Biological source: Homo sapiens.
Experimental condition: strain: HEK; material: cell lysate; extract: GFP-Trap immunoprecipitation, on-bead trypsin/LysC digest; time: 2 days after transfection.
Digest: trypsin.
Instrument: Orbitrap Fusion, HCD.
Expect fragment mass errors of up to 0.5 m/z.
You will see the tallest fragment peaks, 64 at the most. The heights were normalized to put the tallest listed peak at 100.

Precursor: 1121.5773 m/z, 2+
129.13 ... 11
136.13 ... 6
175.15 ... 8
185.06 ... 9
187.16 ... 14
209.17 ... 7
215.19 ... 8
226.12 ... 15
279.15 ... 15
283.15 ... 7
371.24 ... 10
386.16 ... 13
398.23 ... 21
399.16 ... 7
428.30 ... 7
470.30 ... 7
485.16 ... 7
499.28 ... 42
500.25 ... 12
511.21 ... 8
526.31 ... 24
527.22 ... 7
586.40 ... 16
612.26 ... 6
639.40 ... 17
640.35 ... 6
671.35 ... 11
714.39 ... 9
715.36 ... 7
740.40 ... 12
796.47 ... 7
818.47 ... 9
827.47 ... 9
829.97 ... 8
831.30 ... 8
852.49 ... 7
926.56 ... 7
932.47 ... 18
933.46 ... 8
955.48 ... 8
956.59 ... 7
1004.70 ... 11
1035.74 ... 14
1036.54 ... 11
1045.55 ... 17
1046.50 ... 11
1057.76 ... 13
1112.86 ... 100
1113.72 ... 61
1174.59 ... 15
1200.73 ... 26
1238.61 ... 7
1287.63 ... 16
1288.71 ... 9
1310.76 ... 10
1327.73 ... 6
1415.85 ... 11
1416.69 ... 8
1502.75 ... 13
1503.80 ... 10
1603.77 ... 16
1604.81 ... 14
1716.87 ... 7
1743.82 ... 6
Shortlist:
1) KPANDITSQLEINFGDLGRPG | 99%
Mods: none
Calculated mass: 2241.1390 Da
Error: +0.5 ppm
Matched intensity: 61%
Bonds covered: 15 of 20
Organism: Homo sapiens
Precursor neutral mass: 2241.140 Da
Termini: one end was not made by the enzyme
Interpreted peaks: y4 = 386.16 | y5 = 499.28 | y7 = 671.35 | y8 = 818.47 | y9 = 932.47 | y10 = 1045.55 | y11 = 1174.59 | y12 = 1287.63 | y13 = 1415.85 | y14 = 1502.75 | y15 = 1603.77 | y16 = 1716.87 | y20 2+ = 1057.76 | b2 = 226.12 | b5 = 526.31 | b6 = 639.40 | b7 = 740.40 | b8 = 827.47 | b9 = 955.48 | b12 = 1310.76 | b16 = 1743.82 | b19 2+ = 1035.74 | b2-NH3 = 209.17 | b3-H2O = 279.15 | precursor-H2O 2+ = 1112.86 | y5 iso1 = 500.25 | b5 iso1 = 527.22 | b6 iso1 = 640.35 | y9 iso1 = 933.46 | y10 iso1 = 1046.50 | y12 iso1 = 1288.71 | y13 iso1 = 1416.69 | y14 iso1 = 1503.80 | y15 iso1 = 1604.81